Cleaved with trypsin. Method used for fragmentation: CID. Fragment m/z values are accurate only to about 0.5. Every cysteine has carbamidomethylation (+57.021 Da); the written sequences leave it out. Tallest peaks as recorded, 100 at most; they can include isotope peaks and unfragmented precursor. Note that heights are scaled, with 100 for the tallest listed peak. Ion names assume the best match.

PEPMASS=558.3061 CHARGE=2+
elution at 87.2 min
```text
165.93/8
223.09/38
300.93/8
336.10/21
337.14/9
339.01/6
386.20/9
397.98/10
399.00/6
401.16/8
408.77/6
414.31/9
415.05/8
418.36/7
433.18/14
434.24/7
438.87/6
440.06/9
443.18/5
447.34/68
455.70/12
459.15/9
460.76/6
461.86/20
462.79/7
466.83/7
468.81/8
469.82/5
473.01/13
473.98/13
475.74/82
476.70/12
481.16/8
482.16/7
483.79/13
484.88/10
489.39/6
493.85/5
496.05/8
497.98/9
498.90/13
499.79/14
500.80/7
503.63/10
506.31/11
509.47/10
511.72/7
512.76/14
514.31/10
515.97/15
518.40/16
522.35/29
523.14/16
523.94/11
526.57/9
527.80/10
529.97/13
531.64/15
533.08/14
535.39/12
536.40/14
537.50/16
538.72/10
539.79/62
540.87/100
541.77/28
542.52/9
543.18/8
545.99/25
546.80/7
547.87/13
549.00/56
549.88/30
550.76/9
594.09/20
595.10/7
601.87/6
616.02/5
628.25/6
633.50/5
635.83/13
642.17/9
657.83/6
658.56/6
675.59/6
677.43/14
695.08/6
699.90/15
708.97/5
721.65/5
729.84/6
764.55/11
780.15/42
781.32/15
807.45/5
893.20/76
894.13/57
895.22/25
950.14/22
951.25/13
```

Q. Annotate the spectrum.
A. y1 = 165.93 | y2 = 223.09 | y3 = 336.10 | b3 = 397.98 | b5 = 594.09 | b6 = 780.15 | b7 = 893.20 | b7 2+ = 447.34 | b8 2+ = 475.74 | precursor-H2O 2+ = 549.00 | b5 isotope = 595.10 | b6 isotope = 781.32

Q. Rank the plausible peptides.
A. FHLPVWLGF
How sure: 95%

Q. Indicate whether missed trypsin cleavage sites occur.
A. No missed sites.

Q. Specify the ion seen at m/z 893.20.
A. m/z 893.20: b7, the first 7 residues (FHLPVWL), charge 1+.